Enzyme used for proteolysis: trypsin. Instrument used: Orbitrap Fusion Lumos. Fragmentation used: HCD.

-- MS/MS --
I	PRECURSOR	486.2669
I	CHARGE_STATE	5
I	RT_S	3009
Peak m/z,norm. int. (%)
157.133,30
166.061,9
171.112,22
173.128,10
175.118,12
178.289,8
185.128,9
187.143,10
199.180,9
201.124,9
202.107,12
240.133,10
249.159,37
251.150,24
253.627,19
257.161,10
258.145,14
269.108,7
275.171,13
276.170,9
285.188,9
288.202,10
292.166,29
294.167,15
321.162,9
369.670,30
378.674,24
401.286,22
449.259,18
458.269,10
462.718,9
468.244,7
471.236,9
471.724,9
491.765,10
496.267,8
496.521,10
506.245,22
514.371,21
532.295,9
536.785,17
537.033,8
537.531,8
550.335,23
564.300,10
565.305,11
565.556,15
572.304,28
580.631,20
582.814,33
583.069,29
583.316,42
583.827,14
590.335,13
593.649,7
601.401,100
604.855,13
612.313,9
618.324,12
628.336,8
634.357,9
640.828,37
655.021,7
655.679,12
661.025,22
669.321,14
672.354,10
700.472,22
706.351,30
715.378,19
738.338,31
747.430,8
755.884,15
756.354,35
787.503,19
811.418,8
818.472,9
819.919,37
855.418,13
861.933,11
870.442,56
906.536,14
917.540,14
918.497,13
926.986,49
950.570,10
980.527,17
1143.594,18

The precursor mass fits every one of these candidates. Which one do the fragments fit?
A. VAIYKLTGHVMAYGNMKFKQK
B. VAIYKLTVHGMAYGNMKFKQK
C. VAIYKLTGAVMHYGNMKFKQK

VAIYKLTGAVMHYGNMKFKQK (C).

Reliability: 99%
Peak identities:
171.11  b(2)
257.16  y(2)-H2O
258.15  y(2)-NH3
275.17  y(2)
471.24  y(11)+++
550.34  y(4)
572.30  y(9)++
580.63  y(15)+++
618.32  y(16)+++
634.36  b(12)-NH3++
640.83  y(10)++
661.03  y(17)+++
706.35  y(11)++
715.38  y(18)+++
755.88  y(12)++
811.42  y(14)-NH3++
819.92  y(14)++
861.93  y(15)-NH3++
870.44  y(15)++
917.54  b(9)
926.99  y(16)++
980.53  y(8)
1143.59  y(9)